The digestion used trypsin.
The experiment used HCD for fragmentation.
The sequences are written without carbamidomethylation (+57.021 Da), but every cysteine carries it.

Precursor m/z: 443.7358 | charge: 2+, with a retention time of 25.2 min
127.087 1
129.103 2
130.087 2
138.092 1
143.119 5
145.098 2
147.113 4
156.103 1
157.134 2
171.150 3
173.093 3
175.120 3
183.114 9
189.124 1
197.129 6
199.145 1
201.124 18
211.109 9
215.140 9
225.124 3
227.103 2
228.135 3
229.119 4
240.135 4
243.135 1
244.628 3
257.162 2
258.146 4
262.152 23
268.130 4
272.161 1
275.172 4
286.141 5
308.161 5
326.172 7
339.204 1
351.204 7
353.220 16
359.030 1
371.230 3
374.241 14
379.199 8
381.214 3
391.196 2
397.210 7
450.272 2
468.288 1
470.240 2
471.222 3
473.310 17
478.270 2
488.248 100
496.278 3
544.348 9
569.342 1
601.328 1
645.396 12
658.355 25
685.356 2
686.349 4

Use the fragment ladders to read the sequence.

The precursor at m/z 443.7358, charge 2+, has a neutral mass of 885.457 Da.

y series, read from the C-terminus, beginning at water plus a proton (19.018):
y1 175.120: +156.102 = R
y2 262.152: +87.032 = S
y3 391.196: +129.044 = E
y4 488.248: +97.052 = P
y5 601.328: +113.080 = L/I
y6 658.355: +57.027 = G
Gap between the last y ion and the whole peptide (MH+): 228.11 = a gap consistent with D + L/I, or E + V, or M + P

The b series is read from the N-terminus and starts from a proton (1.007):
b2 229.119: +228.112 = a gap consistent with D + L/I, or E + V, or M + P
b3 286.141: +57.022 = G
b5 496.278: +210.137 = a gap consistent with L/I + P
From the last b ion to the whole peptide (MH+, less water): 372.18 = maybe W + W

Reading, N- to C-terminus: (228.112 Da)GLPESR (unresolved stretches are given as masses). Each L may be isoleucine.

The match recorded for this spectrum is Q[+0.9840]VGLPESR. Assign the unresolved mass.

Q[+0.9840]V accounts for the 228.112 gap (calc. 228.111).
Calculated mass 885.456 Da; observed 885.457 Da.

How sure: confident
Identified fragments:
175.120	y1
201.124	a2
211.109	b2-H2O
227.103	int. PE
229.119	b2
244.628	y4 2+
258.146	a3
262.152	y2
268.130	b3-H2O
286.141	b3
381.214	b4-H2O
391.196	y3
397.210	int. GLPE
470.240	y4-H2O
471.222	y4-NH3
478.270	b5-H2O
488.248	y4
496.278	b5
601.328	y5
658.355	y6